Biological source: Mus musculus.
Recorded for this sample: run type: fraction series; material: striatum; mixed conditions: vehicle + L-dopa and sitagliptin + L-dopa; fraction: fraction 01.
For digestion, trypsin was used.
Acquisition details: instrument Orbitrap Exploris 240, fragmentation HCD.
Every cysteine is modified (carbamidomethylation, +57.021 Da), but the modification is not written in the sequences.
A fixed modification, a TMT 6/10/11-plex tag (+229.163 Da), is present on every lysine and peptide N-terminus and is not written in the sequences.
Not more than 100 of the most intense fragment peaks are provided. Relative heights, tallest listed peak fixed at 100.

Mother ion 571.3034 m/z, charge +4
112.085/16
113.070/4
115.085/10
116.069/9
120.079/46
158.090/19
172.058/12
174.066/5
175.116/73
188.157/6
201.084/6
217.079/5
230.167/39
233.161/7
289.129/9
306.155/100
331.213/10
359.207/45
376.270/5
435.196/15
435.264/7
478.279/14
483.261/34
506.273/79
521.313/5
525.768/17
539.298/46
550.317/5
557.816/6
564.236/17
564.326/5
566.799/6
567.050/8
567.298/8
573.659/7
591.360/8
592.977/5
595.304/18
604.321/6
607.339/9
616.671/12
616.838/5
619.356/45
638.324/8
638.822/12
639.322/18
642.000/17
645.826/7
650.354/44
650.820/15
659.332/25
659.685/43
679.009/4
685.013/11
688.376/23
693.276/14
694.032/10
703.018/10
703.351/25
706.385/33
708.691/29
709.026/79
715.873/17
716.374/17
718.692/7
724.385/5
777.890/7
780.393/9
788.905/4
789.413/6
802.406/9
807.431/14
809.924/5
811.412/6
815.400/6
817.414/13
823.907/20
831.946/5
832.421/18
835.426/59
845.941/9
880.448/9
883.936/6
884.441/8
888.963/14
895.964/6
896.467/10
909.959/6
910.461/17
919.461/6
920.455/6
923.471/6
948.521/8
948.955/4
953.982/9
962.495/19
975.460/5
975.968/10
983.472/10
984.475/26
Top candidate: EFLSELQRKEEEMR
Match probability: 99%
Modifications: only the fixed ones; Mass error: -13.0 ppm; Share of listed intensity explained: 63%; Bond coverage: 11 of 13; Residues whose order the peaks leave open: L6-R8
Ion assignments: 112.085 is immonium R-NH3, 120.079 is immonium F, 158.090 is y1-NH3, 175.116 is y1, 217.079 is internal-SE, 230.167 is intact tag, 289.129 is y2-NH3, 306.155 is y2, 331.213 is a1, 359.207 is b1, 435.196 is y3, 478.279 is a2, 483.261 is y9³⁺, 506.273 is b2, 525.768 is y6²⁺, 564.236 is y4, 566.799 is p-H2O⁴⁺, 567.050 is p-NH3⁴⁺, 567.298 is p-NH3⁴⁺ 13C, 573.659 is b10³⁺, 591.360 is a3, 592.977 is y12³⁺, 595.304 is y7-NH3²⁺, 616.671 is b11³⁺, 616.838 is b8²⁺, 619.356 is b3, 642.000 is y13³⁺, 659.332 is y8-NH3²⁺, 659.685 is b12³⁺, 688.376 is b4-H2O, 693.276 is y5, 706.385 is b4, 715.873 is y9-NH3²⁺, 716.374 is y9-NH3²⁺ 13C, 724.385 is y9²⁺, 780.393 is y10-NH3²⁺, 788.905 is y10²⁺, 789.413 is y10²⁺ 13C, 807.431 is a5, 817.414 is b5-H2O, 823.907 is y11-NH3²⁺, 832.421 is y11²⁺, 835.426 is b5, 880.448 is y12-NH3²⁺, 888.963 is y12²⁺, 953.982 is y13-NH3²⁺, 962.495 is y13²⁺